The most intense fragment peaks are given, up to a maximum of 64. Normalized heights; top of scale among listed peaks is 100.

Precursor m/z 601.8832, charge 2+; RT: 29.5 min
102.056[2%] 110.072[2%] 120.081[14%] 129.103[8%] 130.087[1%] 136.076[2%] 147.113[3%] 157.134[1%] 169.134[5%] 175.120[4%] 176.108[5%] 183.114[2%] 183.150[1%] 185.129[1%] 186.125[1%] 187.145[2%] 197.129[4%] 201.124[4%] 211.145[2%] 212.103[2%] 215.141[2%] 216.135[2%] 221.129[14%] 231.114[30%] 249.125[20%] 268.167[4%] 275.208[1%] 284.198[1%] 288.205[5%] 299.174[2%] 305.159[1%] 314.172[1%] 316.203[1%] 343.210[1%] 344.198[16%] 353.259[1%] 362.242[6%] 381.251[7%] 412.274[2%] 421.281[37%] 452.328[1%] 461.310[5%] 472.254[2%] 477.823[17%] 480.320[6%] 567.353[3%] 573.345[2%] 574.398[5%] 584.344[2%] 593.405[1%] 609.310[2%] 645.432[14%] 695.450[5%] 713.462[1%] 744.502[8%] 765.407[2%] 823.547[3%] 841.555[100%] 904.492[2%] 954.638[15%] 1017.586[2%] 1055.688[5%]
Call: FTLPVALVSKK
Confidence in the match: confident
Mods: none | Calculated monoisotopic mass: 1201.7434 Da | Precursor mass error: +7.0 ppm | Precursor neutral mass: 1201.752 Da
Assignments:
102.056[2%] [unassigned] 110.072[2%] [unassigned] 120.081[14%] [Imm-F] 129.103[8%] [y(1)-H2O] 130.087[1%] [y(1)-NH3] 136.076[2%] [unassigned] 147.113[3%] [y(1)] 157.134[1%] [internal AL-CO] 169.134[5%] [internal PV-CO] 175.120[4%] [unassigned] 176.108[5%] [unassigned] 183.114[2%] [unassigned] 183.150[1%] [internal LP-CO] 185.129[1%] [internal AL] 186.125[1%] [unassigned] 187.145[2%] [internal TL-CO] 197.129[4%] [internal PV] 201.124[4%] [unassigned] 211.145[2%] [internal LP] 212.103[2%] [unassigned] 215.141[2%] [internal TL] 216.135[2%] [internal SK] 221.129[14%] [a(2)] 231.114[30%] [b(2)-H2O] 249.125[20%] [b(2)] 268.167[4%] [internal PVA] 275.208[1%] [y(2)] 284.198[1%] [internal VAL] 288.205[5%] [unassigned] 299.174[2%] [unassigned] 305.159[1%] [unassigned] 314.172[1%] [unassigned] 316.203[1%] [unassigned] 343.210[1%] [unassigned] 344.198[16%] [b(3)-H2O] 353.259[1%] [unassigned] 362.242[6%] [y(3)] 381.251[7%] [internal LPVA] 412.274[2%] [y(8)-H2O(2+)] 421.281[37%] [y(8)(2+)] 452.328[1%] [unassigned] 461.310[5%] [y(4)] 472.254[2%] [unassigned] 477.823[17%] [y(9)(2+)] 480.320[6%] [internal PVALV] 567.353[3%] [internal PVALVS] 573.345[2%] [unassigned] 574.398[5%] [y(5)] 584.344[2%] [unassigned] 593.405[1%] [unassigned] 609.310[2%] [unassigned] 645.432[14%] [y(6)] 695.450[5%] [unassigned] 713.462[1%] [unassigned] 744.502[8%] [y(7)] 765.407[2%] [unassigned] 823.547[3%] [y(8)-H2O] 841.555[100%] [y(8)] 904.492[2%] [unassigned] 954.638[15%] [y(9)] 1017.586[2%] [unassigned] 1055.688[5%] [y(10)]

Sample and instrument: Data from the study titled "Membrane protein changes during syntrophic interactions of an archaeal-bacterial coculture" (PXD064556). Organisms in this study: Nitratidesulfovibrio vulgaris str. Hildenborough and Methanococcus maripaludis S2. Recorded for this sample: material: whole cells; medium: CCMA medium, anaerobic, 37 °C; time: stationary phase. Digestion: trypsin. Fragment spectra were generated by HCD and measured on Orbitrap Exploris 480.